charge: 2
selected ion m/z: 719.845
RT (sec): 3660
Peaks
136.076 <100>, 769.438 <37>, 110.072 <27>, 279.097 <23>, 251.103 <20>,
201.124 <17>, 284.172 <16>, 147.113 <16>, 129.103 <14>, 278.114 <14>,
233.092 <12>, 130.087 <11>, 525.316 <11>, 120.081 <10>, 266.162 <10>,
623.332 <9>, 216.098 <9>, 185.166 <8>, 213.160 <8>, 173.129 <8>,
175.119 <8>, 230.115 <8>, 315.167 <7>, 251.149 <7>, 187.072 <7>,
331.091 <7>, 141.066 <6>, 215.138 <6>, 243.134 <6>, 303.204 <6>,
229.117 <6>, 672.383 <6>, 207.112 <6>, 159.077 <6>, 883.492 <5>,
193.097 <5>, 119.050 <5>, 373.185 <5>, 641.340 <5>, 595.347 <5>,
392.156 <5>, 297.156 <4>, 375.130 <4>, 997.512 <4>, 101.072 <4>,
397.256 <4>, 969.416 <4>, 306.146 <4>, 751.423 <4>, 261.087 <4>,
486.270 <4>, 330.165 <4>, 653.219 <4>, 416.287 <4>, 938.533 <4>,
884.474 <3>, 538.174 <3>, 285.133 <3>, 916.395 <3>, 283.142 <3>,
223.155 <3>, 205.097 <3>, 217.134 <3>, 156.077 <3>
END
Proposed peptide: YDYNNPFGALHK
Probability correct: 0.99
Competing matches: none found
Modifications: none
Molecular formula: C67H91N17O19
Backbone bonds with an ion: 9 of 11
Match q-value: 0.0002
Residues the ladder does not order: Y1-D2, G8-A9
Fragment ions: 110.072 -> imm(H), 120.081 -> imm(F), 129.103 -> y1-18, 130.087 -> y1-17, 136.076 -> imm(Y), 147.113 -> y1, 205.097 -> int. FG, 223.155 -> int. LH-28, 251.103 -> a2, 251.149 -> int. LH, 261.087 -> b2-18, 266.162 -> y2-18, 278.114 -> int. YN, 279.097 -> b2, 284.172 -> y2, 373.185 -> int. PFGA, 392.156 -> int. YNN, 397.256 -> y3, 486.270 -> int. PFGAL, 525.316 -> y5, 623.332 -> int. PFGALH, 653.219 -> b5-17, 672.383 -> y6, 769.438 -> y7, 883.492 -> y8, 997.512 -> y9

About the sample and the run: Digestion of the proteins employed trypsin. Measured on Q Exactive HF (HCD).